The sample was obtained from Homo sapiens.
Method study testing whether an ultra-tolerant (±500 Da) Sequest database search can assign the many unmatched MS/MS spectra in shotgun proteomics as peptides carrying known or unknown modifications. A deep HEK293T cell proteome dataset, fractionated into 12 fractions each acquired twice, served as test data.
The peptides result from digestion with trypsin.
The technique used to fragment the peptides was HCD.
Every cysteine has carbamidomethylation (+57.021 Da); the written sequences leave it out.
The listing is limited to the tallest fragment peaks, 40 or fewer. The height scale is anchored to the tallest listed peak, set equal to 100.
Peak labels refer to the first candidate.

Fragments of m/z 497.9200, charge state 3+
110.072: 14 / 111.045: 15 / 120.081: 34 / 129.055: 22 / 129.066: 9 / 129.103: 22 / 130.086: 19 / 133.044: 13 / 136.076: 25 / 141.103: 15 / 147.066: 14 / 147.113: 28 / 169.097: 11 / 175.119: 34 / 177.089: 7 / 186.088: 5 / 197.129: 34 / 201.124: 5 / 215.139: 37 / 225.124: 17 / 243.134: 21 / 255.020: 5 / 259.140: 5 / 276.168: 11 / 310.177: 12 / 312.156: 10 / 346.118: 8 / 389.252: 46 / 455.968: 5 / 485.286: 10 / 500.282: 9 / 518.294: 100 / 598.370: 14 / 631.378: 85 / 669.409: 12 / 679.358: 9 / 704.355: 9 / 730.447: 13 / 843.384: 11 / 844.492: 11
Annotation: y1 +R 175.119; y2 +T 276.168; y3 +L 389.252; y4 +E 518.294; y5 +L 631.378; y6 +V 730.447; y7 +N 844.492; b2 +EL 243.134; y2-NH3 259.140; y4-H2O 500.282; b2-H2O 225.124; b3-H2O 312.156; a2 215.139; internal-AN 186.088; internal-LS 201.124; internal-CAN 346.118; imm C(cam) 133.044
Candidate: ELSSCANVLELTR [0.99]
Modifications: only the fixed ones
Formula: C61H106N18O23S
Precursor error: -1.2 ppm
Share of listed intensity explained: 55%
Bonds covered: 8 of 12
Source protein: Pseudouridylate synthase TRUB1 (TRUB1, Q8WWH5)
Location: 265-277
Measured neutral mass: 1490.738 Da